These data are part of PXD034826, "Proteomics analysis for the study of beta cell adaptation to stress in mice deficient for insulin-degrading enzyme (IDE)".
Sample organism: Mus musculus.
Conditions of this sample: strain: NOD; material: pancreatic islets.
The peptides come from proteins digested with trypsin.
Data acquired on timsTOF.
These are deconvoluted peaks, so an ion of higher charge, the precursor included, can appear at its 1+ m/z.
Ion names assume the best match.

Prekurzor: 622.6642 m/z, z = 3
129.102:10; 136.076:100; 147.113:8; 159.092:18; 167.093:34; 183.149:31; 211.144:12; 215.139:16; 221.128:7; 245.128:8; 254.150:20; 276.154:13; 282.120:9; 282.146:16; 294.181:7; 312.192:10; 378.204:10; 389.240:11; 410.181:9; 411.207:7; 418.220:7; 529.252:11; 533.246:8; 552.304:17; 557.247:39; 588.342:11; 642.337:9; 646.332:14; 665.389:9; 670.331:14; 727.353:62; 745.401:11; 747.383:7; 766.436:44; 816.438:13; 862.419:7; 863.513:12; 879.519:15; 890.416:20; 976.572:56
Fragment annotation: y1 +K 147.113; y2 +E 276.154; y3 +L 389.240; y4 +Y 552.304; y5 +L 665.389; y6 +T 766.436; y7 +I 879.519; y8 +P 976.572; b2 +(cam)-HS 282.120; b3 +Q 410.181; b4 +F 557.247; b5 +I 670.331; b6 +G 727.353; b7 +Y 890.416; y1-H2O 129.102; a1 167.093; a4 529.252; a5 642.337; a7 862.419; PI-CO internal 183.149; PI internal 211.144; IT internal 215.139; PIT-H2O internal 294.181; PIT internal 312.192; TLY internal 378.204; PITLY internal 588.342; imm. Y 136.076
Call: (cam)-HSQFIGYPITLYLEK
How sure: 55%
Alternatives: H(cam)SQFIGYPITLYLEK, probability 20%
Localization is not certain.